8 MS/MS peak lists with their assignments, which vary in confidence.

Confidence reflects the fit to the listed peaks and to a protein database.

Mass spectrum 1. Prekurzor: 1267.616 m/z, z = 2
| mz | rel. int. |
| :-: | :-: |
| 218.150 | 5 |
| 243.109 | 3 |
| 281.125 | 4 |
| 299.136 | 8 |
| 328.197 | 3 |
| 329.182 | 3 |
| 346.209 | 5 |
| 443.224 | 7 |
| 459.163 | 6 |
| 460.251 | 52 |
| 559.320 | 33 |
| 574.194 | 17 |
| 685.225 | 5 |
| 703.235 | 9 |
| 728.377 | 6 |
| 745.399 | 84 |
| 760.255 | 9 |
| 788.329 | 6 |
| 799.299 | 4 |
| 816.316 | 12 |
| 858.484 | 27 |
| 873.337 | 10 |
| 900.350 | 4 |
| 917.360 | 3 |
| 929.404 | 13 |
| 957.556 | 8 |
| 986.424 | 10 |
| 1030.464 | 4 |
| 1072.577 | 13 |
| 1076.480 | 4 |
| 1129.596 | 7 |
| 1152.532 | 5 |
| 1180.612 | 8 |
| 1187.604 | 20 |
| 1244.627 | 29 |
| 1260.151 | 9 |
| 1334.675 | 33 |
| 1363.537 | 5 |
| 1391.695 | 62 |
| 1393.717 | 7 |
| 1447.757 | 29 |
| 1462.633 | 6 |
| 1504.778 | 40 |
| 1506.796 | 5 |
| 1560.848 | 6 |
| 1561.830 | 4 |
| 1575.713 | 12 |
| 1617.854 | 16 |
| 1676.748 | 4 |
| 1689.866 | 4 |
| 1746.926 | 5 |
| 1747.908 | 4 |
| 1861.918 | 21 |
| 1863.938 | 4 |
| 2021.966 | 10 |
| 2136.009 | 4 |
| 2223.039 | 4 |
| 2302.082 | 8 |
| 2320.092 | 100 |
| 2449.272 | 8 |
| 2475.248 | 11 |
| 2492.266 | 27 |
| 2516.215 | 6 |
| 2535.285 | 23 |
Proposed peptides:
* LTPSNC[+57.0215]DELLFD[+57.0215]DVIWVNQAK [0.60]
* LTPSNC[+57.0215]DELLFDD[+57.0215]VIWVNQAK [0.10]
Localization is not certain.
Peak assignments for the first candidate: 218.150 is y2, 243.109 is NQ internal, 281.125 is PSN-H2O internal, 299.136 is PSN internal, 328.197 is y3-H2O, 329.182 is y3-NH3, 346.209 is y3, 443.224 is y4-NH3, 459.163 is PSNC[+57.0215] internal, 460.251 is y4, 559.320 is y5, 574.194 is PSNC[+57.0215]D internal, 703.235 is PSNC[+57.0215]DE internal, 728.377 is y6-NH3, 745.399 is y6, 788.329 is b7, 858.484 is y7, 917.360 is b8, 957.556 is y8, 1072.577 is y9, 1244.627 is y10, 1391.695 is y11, 1504.778 is y12, 1617.854 is y13, 1676.748 is b14, 1861.918 is y15, 2021.966 is y16, 2136.009 is y17, 2223.039 is y18, 2302.082 is y19-H2O, 2320.092 is y19

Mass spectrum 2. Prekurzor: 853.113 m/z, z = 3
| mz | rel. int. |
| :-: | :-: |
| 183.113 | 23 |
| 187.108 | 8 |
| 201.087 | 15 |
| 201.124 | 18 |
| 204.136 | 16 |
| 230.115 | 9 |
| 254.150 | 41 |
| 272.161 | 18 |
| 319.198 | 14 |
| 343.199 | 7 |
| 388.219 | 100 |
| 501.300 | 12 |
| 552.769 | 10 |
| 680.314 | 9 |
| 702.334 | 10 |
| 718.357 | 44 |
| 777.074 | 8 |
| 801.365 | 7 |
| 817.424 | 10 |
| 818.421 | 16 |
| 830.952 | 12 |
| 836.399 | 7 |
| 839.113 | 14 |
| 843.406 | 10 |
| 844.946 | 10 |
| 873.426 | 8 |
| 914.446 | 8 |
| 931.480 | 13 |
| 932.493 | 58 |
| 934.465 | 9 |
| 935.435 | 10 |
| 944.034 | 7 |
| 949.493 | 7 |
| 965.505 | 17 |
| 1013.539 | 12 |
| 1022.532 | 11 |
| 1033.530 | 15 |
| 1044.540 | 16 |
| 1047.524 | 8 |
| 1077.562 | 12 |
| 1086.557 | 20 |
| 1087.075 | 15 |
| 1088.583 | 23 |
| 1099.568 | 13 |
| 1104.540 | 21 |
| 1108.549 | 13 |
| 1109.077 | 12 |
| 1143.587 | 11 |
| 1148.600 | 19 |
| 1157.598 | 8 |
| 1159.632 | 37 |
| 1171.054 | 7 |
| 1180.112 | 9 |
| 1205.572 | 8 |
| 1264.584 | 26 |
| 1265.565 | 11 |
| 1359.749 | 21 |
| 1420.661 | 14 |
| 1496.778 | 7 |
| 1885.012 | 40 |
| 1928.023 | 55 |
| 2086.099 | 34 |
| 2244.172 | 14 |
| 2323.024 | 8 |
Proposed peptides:
* LSAAEGTPK[+43.0058]YHSIAGVGSVEQITAK [0.40]
Peak assignments: 183.113 is b2-H2O, 201.124 is b2, 230.115 is SAA internal, 254.150 is b3-H2O, 272.161 is b3, 319.198 is y3, 343.199 is b4, 932.493 is y9, 1088.583 is y11, 1099.568 is y21-NH3²⁺, 1143.587 is y22²⁺, 1159.632 is y12, 1359.749 is y14, 1928.023 is y18, 2086.099 is y20

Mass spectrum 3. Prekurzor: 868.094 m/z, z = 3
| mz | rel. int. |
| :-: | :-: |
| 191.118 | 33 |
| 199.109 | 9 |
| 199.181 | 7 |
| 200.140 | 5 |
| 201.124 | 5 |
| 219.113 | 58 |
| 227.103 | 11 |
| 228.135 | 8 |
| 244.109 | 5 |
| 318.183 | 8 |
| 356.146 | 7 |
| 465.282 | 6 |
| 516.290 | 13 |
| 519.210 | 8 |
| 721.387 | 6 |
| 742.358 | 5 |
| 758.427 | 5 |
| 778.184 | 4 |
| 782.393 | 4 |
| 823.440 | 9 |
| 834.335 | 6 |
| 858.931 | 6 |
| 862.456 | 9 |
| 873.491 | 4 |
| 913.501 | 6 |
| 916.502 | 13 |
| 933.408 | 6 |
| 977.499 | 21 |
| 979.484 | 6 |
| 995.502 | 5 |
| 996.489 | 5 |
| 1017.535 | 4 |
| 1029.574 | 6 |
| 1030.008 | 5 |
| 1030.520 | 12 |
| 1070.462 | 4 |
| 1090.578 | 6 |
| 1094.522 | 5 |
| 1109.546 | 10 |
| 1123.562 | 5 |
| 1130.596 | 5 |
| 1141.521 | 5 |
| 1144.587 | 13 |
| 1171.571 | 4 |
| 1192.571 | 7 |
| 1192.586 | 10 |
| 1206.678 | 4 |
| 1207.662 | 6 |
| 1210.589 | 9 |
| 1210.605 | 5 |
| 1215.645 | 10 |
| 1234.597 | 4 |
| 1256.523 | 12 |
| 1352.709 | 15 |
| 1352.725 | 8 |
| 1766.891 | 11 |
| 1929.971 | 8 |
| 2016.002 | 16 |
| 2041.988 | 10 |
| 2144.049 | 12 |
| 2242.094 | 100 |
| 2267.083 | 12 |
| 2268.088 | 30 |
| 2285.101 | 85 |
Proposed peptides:
* AFVPEEYWEVHADLGTAK[+43.0058]GANVR [0.85]
Modifications: carbamylation on K18 | Theoretical neutral mass: 2601.2612 Da | Residues the ladder does not order: A1-F2, W8-V10, G15-T16, A17-K18, A20-R23
Peak assignments: 191.118 is a2, 199.109 is PE-CO internal, 219.113 is b2, 227.103 is PE internal, 318.183 is b3, 356.146 is PEE internal, 516.290 is y5, 519.210 is PEEY internal, 758.427 is y7, 782.393 is y15-NH3²⁺, 834.335 is PEEYWE internal, 916.502 is y9, 1029.574 is y10, 1030.008 is y18²⁺, 1094.522 is y19²⁺, 1144.587 is y11, 1192.586 is y21²⁺, 1215.645 is y12, 1352.709 is y13, 1766.891 is y16, 1929.971 is y17, 2041.988 is y18-NH3, 2144.049 is b19, 2267.083 is y20-H2O, 2268.088 is y20-NH3, 2285.101 is y20

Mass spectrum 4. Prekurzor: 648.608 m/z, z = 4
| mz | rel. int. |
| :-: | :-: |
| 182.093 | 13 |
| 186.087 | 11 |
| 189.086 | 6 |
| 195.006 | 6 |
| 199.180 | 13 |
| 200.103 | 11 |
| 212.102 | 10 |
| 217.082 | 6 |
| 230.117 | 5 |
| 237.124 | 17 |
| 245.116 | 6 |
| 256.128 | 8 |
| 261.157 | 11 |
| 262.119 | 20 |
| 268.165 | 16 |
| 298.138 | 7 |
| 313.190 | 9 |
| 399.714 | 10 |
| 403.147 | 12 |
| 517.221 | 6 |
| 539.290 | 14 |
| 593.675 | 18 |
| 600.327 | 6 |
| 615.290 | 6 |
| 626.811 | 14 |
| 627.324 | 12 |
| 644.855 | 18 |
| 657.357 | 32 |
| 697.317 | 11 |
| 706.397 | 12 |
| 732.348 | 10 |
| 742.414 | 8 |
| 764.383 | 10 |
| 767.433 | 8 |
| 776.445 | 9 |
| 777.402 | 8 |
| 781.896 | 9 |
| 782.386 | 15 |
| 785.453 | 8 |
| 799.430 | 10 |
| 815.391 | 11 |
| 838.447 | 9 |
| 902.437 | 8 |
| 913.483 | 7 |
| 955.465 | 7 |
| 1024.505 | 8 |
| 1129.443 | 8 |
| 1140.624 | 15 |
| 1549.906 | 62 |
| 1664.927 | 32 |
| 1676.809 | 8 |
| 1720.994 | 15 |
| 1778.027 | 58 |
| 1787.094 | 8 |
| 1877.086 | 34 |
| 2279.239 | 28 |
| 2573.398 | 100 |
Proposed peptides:
* QAIGSEEVIDVRPADLIKPE[+57.0215]LNK [0.35]
Peak assignments: 182.093 is b2-H2O, 189.086 is SE-CO internal, 200.103 is b2, 217.082 is SE internal, 261.157 is y2, 313.190 is b3, 403.147 is GSEE internal, 657.357 is y5, 697.317 is b7-H2O, 767.433 is y6-H2O, 781.896 is b15-H2O²⁺, 782.386 is b15-NH3²⁺, 785.453 is y6, 838.447 is b16-H2O²⁺, 1024.505 is b10-H2O, 1549.906 is y13, 1664.927 is y14, 1778.027 is y15, 1877.086 is y16, 2279.239 is y20

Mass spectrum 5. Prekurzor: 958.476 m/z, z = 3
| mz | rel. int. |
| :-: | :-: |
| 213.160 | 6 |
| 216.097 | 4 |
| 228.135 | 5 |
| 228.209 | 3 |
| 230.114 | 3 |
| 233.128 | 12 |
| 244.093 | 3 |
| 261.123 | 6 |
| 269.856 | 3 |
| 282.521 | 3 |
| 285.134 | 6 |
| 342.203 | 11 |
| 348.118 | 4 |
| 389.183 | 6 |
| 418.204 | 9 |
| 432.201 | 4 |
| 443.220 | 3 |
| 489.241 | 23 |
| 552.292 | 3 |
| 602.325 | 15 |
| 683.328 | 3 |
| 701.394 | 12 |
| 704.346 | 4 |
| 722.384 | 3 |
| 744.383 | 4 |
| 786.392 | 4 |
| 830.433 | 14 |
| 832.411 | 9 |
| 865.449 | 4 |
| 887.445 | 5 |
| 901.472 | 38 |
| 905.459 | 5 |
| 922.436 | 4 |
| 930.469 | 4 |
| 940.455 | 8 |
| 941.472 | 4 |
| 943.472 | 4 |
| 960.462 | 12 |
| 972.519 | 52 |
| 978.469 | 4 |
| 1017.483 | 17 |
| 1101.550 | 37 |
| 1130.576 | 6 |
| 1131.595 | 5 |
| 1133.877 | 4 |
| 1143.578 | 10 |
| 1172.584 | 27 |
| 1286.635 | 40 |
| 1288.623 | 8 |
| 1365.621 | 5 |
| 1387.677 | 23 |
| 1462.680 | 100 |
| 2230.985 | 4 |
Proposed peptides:
* FHFK[+43.0058]TQQGIENLTNAEAAEVIAQDR [0.90]
Modifications: carbamylation on K4 | Theoretical neutral mass: 2872.4104 Da | Residues the ladder does not order: F1-H2, K4-T5, E10-L12, Q23-R25
Peak assignments: 213.160 is VI internal, 216.097 is TN internal, 228.135 is NL internal, 230.114 is TQ internal, 244.093 is EN internal, 285.134 is b2, 342.203 is EVI internal, 418.204 is y3, 432.201 is b3, 489.241 is y4, 602.325 is y5, 701.394 is y6, 704.346 is b5, 830.433 is y7, 832.411 is b6, 901.472 is y8, 960.462 is b7, 972.519 is y9, 978.469 is b17-NH3²⁺, 1017.483 is b8, 1101.550 is y10, 1130.576 is b9, 1172.584 is y11, 1286.635 is y12, 1387.677 is y13

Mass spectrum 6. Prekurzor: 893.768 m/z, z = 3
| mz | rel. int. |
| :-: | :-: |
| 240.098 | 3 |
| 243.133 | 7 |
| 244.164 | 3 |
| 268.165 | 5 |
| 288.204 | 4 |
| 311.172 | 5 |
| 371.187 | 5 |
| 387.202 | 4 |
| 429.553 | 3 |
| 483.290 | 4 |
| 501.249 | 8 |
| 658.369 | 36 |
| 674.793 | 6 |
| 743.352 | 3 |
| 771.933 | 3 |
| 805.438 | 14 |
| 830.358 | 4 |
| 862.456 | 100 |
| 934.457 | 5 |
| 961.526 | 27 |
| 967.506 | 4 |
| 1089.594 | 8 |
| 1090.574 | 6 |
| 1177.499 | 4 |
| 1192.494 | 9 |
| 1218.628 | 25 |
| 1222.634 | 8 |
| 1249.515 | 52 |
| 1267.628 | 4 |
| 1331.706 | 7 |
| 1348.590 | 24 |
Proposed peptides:
* SGIAHSM[+15.9949]EEAYGVLEQVGFPC[+57.0215]IIR [0.90]
Modifications: oxidation on M7 and carbamidomethylation on C21 | Theoretical neutral mass: 2678.2833 Da | Residues the ladder does not order: S1-Y11, P20-I22, I23-R24
Peak assignments: 243.133 is LE internal, 288.204 is y2, 311.172 is b4-H2O, 658.369 is y5, 674.793 is b13²⁺, 805.438 is y6, 862.456 is y7, 961.526 is y8, 1089.594 is y9, 1192.494 is b11, 1218.628 is y10, 1249.515 is b12, 1331.706 is y11, 1348.590 is b13

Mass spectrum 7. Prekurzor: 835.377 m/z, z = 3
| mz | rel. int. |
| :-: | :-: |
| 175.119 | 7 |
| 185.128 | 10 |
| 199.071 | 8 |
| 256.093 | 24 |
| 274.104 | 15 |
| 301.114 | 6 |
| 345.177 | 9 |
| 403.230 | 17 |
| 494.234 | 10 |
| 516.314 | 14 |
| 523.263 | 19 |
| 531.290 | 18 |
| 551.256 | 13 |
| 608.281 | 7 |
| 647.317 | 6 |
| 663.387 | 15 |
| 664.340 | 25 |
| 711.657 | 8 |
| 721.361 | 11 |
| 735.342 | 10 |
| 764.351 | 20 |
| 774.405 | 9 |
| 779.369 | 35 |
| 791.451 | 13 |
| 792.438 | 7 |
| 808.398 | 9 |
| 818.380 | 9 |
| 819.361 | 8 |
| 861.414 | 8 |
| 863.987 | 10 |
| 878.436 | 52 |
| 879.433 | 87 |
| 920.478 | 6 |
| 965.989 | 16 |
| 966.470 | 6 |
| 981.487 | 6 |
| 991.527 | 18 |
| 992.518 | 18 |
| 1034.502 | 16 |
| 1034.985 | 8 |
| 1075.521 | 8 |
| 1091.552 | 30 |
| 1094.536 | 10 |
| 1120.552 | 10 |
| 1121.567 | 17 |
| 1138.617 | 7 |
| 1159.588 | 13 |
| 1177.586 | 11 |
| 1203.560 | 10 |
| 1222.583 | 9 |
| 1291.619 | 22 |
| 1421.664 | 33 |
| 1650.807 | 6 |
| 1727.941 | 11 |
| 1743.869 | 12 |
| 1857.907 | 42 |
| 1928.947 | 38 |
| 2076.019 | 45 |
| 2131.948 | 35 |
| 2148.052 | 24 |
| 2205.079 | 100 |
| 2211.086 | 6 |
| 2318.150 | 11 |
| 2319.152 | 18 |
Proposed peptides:
* DTGVPAFTVM[+15.9949]SC[+57.0215]DN[+0.9840]LPHNGEVAR [0.85]
Modifications: oxidation on M10, carbamidomethylation on C12 and deamidation on N14 | Theoretical neutral mass: 2503.1108 Da | Residues the ladder does not order: D1-G3, P5-C12, D13-N14, P16-N18, G19-A22
Peak assignments: 175.119 is y1, 199.071 is b2-H2O, 256.093 is b3-H2O, 274.104 is b3, 531.290 is y5, 879.433 is y8, 992.518 is y9, 1222.583 is y11, 2131.948 is y19

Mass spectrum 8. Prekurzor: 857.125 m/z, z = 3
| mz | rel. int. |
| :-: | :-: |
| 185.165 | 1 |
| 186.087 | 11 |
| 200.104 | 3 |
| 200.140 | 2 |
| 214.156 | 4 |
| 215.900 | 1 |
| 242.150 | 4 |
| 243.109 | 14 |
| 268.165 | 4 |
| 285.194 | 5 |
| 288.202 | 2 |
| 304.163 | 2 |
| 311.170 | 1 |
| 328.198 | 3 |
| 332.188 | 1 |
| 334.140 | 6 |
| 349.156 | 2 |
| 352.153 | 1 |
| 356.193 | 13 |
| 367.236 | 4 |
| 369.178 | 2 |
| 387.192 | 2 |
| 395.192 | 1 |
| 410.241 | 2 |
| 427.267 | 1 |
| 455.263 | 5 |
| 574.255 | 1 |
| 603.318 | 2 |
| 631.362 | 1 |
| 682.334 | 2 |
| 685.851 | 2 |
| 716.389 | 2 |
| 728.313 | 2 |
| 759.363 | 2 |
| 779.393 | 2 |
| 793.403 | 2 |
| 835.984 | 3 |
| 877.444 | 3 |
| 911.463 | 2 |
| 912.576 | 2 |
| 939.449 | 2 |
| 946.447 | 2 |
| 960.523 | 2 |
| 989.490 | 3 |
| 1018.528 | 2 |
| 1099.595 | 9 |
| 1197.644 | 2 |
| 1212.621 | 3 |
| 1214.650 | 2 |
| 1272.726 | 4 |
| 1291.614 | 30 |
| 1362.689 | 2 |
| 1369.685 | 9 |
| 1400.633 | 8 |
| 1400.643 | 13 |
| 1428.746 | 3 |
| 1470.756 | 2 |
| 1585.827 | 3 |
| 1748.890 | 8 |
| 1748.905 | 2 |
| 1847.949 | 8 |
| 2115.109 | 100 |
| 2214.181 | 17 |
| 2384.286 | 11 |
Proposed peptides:
* NAGLVPAVVYGGDKEPQSVTLE[+57.0215]LR [0.35]
Peak assignments: 186.087 is b2, 242.150 is AGL internal, 243.109 is b3, 268.165 is VPA internal, 288.202 is y2, 328.198 is a4, 356.193 is b4, 367.236 is GLVP internal, 427.267 is a5, 455.263 is b5, 793.403 is y14²⁺, 1470.756 is b15, 1585.827 is y14, 1748.890 is y15, 1847.949 is y16, 2115.109 is y19, 2214.181 is y20, 2384.286 is y22

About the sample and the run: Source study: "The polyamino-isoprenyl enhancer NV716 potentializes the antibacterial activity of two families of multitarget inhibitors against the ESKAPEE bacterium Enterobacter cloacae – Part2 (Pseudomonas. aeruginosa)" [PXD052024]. The biological material was derived from Pseudomonas aeruginosa BWHPSA046. Target proteins of the cyclophostin/cyclipostin analog inhibitor probe CyC32yne were captured from a total lysate of Pseudomonas aeruginosa PAO1 by click-chemistry activity-based protein profiling. Probe-treated lysate was compared with a DMSO control lysate by label-free proteomics. The protease used was trypsin. The instrument was Q Exactive Plus. The peak lists were processed by MaxQuant, which moves fragments of known charge to their 1+ m/z.